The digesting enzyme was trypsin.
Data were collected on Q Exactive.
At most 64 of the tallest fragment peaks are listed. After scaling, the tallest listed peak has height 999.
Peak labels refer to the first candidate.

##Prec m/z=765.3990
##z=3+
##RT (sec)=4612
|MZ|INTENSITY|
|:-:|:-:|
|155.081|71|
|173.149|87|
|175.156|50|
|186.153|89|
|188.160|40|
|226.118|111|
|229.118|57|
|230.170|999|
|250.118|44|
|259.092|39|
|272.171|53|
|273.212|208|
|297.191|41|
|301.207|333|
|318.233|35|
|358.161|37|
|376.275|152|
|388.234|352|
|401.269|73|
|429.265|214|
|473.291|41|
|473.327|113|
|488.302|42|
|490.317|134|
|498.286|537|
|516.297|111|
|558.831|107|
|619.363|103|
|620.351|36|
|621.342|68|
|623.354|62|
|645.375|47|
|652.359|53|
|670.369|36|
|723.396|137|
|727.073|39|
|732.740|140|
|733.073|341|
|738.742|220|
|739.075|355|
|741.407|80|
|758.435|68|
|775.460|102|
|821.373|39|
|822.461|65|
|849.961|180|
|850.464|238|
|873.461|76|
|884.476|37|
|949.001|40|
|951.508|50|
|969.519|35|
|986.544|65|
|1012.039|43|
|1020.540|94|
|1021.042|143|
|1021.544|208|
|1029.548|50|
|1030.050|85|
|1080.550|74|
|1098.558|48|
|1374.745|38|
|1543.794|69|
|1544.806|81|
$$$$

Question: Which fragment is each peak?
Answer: 376.275 (y1) | 490.317 (y2) | 619.363 (y3) | 775.460 (y4) | 388.234 (y4^2) | 558.831 (y7^2) | 623.354 (y8^2) | 1374.745 (y9) | 849.961 (y13^2) | 301.207 (b1) | 429.265 (b2) | 821.373 (b6) | 473.291 (y2-17) | 758.435 (y4-17) | 873.461 (y5-17) | 986.544 (y6-17) | 884.476 (y14-98^2) | 498.286 (b3-98) | 652.359 (b5-98) | 723.396 (b6-98) | 822.461 (b7-98) | 951.508 (b8-98) | 1080.550 (b9-98) | 273.212 (a1) | 401.269 (a2) | 732.740 (p-98^3) | 155.081 (internal-PG) | 226.118 (internal-PGA) | 229.118 (internal-VE) | 259.092 (internal-EE) | 358.161 (internal-VEE) | 230.170 (tag ion) | 733.073 (p-98^3 M+1) | 850.464 (y13^2 M+1)

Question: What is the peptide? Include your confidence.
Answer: (+229.16)-AQS(+79.97)PGAVEEILDRENK(+229.16)
Chance of being right: 0.99

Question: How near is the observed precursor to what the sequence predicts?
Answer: The calculated m/z comes out at 765.3980, for an error of +1.3 ppm.

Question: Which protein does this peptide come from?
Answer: BET1-like protein (BET1L, Q9NYM9), residues 7 to 22.